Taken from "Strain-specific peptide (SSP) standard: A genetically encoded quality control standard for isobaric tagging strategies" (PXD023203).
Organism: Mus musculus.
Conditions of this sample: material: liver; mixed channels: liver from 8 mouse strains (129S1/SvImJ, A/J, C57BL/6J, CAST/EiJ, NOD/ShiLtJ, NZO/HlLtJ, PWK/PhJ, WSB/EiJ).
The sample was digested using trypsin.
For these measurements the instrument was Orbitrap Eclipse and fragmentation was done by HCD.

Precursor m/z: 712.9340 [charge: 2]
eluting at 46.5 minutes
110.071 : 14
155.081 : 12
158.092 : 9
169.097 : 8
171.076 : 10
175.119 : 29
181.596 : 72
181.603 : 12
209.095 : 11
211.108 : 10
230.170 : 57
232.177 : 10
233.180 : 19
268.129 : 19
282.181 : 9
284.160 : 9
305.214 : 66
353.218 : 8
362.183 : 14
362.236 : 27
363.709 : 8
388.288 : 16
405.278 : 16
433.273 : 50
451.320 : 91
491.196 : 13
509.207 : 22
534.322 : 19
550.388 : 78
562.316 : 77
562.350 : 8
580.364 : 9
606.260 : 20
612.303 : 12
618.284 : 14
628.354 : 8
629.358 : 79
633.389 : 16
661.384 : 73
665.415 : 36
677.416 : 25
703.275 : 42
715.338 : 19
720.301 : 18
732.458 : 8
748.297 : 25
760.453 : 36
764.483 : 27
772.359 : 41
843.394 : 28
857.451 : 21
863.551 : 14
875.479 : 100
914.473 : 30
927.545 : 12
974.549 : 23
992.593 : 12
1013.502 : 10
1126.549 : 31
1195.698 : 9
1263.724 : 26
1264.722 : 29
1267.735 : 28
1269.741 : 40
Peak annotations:
y1	451.320
y2	550.388
y3	665.415
y4	764.483
y5	863.551
y6	992.593
b1	433.273
b2	562.316
b3	661.384
b4	760.453
b5	875.479
b6	974.549
a1	405.278
a2	534.322
a3	633.389
a4	732.458
cleaved tag	305.214
Possible sequences: {"[+304.2071]-QEVVDVK[+304.2071]": "99%"}
Modifications: a TMTpro tag on the N-terminus and a TMTpro tag on K7
Elemental formula: C51[13C]14H111N11[15N]4O19
Calculated mass: 1423.8532 Da
Mass error: +0.2 ppm
Matched intensity: 42%
Backbone bonds with an ion: 6 of 6
Neutral mass: 1423.853 Da
Residues the ladder does not order: none